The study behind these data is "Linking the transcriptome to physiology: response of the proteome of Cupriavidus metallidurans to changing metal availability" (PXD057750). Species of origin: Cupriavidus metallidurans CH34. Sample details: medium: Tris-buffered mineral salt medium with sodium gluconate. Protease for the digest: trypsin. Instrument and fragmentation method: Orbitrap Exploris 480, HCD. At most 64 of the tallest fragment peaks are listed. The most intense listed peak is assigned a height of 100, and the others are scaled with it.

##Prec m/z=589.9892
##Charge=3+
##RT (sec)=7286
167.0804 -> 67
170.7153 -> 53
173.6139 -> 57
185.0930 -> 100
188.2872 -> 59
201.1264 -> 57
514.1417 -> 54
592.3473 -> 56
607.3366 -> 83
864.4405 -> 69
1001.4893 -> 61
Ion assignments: [(607.34, "y4"), (864.44, "y7 +AAD"), (1001.49, "y8 +H"), (185.09, "b2 +PS"), (167.08, "b2-H2O")]
Ranking:
  PSILVVSAHAADFVWR: 90%
PTMs: none
Theoretical neutral mass: 1766.9468 Da
Error: -0.6 ppm
Share of listed intensity explained: 53%
Cleavages seen: 4 of 15
From protein: 4-oxalmesaconate hydratase (Rmet_4204, Q1LFK5)
Species: Cupriavidus metallidurans